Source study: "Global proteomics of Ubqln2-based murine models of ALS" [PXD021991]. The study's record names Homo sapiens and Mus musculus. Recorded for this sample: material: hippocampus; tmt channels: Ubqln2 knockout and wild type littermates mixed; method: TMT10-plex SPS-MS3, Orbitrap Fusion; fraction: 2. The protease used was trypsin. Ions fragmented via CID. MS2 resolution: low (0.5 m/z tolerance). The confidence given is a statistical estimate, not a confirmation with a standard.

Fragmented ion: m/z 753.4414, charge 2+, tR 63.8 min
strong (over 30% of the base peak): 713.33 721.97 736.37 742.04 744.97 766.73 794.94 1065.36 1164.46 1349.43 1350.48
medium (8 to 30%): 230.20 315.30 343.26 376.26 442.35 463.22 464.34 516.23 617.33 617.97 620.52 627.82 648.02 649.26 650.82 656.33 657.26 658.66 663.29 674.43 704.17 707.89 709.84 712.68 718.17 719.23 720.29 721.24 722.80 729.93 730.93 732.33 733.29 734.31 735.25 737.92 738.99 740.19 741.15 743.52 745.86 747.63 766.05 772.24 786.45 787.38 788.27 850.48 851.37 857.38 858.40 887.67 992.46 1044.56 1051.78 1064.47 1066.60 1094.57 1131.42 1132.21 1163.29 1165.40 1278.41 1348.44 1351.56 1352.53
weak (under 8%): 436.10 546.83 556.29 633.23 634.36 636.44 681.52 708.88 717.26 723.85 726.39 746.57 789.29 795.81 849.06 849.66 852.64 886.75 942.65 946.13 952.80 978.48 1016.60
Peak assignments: 376.26 y1+; 463.22 y2+; 649.26 y3+; 720.29 y4+; 1064.47 y7+; 343.26 b1+; 442.35 b2+; 786.45 b5+; 315.30 a1+
Peptide matches:
* (+229.16)-LVSQEAWSK(+229.16) [good, 90%]
Calculated monoisotopic mass: 1504.8655 Da
Error: +1.8 ppm
Cleavages seen: 6 of 8
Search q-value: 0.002
Source protein: Ubiquitin carboxyl-terminal hydrolase 48 (Usp48, Q3V0C5)
Observed mass: 1504.868 Da
Order taken from the database: S3-E5